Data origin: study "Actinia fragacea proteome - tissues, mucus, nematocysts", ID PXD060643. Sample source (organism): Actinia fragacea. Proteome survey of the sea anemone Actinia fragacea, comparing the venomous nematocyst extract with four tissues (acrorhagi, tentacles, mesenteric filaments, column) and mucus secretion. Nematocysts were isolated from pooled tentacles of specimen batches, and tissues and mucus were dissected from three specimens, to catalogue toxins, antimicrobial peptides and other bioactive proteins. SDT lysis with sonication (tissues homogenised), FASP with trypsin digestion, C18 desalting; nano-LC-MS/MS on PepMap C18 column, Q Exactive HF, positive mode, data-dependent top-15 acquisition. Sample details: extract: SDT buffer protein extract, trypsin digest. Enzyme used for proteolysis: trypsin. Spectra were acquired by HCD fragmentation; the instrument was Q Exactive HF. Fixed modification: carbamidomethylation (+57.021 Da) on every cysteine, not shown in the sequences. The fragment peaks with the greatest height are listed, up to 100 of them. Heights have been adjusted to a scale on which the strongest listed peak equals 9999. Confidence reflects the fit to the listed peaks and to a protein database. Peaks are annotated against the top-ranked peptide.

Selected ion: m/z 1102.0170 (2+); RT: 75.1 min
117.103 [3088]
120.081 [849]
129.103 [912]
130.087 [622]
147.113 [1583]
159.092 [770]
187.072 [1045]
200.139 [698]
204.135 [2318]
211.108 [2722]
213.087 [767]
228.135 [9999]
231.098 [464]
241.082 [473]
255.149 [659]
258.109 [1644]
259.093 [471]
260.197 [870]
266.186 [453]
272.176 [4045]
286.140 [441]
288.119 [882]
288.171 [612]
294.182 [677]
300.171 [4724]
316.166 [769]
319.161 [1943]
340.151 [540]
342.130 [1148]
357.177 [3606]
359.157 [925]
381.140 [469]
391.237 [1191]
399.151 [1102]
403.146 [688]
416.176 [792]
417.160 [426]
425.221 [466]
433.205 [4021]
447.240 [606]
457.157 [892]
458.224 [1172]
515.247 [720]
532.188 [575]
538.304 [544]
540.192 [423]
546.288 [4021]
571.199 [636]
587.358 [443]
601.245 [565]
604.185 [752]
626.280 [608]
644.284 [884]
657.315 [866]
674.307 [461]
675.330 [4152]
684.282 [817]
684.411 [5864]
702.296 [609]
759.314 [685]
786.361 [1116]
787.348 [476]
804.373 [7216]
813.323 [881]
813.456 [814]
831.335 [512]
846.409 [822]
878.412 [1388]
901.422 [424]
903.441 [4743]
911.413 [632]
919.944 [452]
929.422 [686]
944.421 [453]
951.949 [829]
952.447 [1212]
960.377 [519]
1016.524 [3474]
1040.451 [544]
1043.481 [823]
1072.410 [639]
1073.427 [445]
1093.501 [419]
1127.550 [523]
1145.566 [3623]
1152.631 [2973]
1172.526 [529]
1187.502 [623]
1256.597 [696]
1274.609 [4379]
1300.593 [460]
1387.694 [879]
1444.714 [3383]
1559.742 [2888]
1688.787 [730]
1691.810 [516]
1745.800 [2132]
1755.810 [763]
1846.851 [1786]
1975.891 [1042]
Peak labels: 129.103 [y_1-H2O], 130.087 [y_1-NH3], 147.113 [y_1], 187.072 [int. GE], 200.139 [a_2], 204.135 [y_2], 211.108 [b_2-NH3], 213.087 [int. ET-H2O], 228.135 [b_2], 231.098 [int. ET], 241.082 [int. EE-H2O], 258.109 [int. QE], 259.093 [int. EE], 286.140 [int. DGL], 288.119 [int. ETG], 319.161 [y_3], 340.151 [b_3-NH3], 357.177 [b_3], 359.157 [int. QET], 403.146 [int. TGED], 416.176 [y_4-NH3], 417.160 [int. ETGE], 433.205 [y_4], 458.224 [b_4], 515.247 [b_5], 546.288 [y_5], 626.280 [b_6-H2O], 644.284 [b_6], 657.315 [y_6-H2O], 675.330 [y_6], 759.314 [b_7], 786.361 [y_7-H2O], 787.348 [y_7-NH3], 804.373 [y_7], 901.422 [a_9], 903.441 [y_8], 911.413 [b_9-H2O], 929.422 [b_9], 1016.524 [y_9], 1040.451 [b_10-H2O], 1043.481 [y_19-H2O^2], 1093.501 [precursor-NH3^2], 1127.550 [y_10-H2O], 1145.566 [y_10], 1187.502 [b_11], 1256.597 [y_11-H2O], 1274.609 [y_11], 1300.593 [b_12], 1387.694 [y_12], 1444.714 [y_13], 1559.742 [y_14], 1688.787 [y_15], 1745.800 [y_16], 1846.851 [y_17], 1975.891 [y_18]
Top candidate: VQETGEDGLEELVEELNDGK [very strong]
Modifications: none | Elemental formula: C91H147N23O40 | Precursor mass error: +0.9 ppm | Explained intensity: 66% | Bonds covered: 18 of 19 | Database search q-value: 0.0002 | Source protein: Drebrin-like protein B (LOC116297894, A0A6P8I2N6) | Location: 42-61 | Measured neutral mass: 2202.019 Da | Residues whose order the peaks leave open: V1-Q2